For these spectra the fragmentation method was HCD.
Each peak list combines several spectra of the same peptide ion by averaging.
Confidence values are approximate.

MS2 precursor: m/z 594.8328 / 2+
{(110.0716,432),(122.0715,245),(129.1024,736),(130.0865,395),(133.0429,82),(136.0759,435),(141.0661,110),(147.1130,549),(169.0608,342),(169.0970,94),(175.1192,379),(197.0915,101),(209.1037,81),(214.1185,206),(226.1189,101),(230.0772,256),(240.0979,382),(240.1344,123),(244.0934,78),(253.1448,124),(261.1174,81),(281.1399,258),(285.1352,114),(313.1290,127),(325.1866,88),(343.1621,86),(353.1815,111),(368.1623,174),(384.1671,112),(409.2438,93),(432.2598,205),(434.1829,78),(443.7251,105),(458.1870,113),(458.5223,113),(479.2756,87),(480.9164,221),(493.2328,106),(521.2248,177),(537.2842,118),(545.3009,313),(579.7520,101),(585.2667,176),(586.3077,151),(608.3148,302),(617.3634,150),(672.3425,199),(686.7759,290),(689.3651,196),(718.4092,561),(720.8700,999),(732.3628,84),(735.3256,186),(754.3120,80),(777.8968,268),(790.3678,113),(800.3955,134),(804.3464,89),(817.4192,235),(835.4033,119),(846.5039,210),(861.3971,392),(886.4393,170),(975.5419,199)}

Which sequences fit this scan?
VNEKTEVTIR (prob. 99%)

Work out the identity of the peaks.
[(718.4092, "y6"), (175.1192, "y1"), (545.3009, "y9(2+)"), (846.5039, "y7"), (214.1185, "b2"), (975.5419, "y8"), (586.3077, "p-NH3(2+)"), (617.3634, "y5"), (197.0915, "b2-NH3"), (479.2756, "y8-H2O(2+)"), (343.1621, "b3")]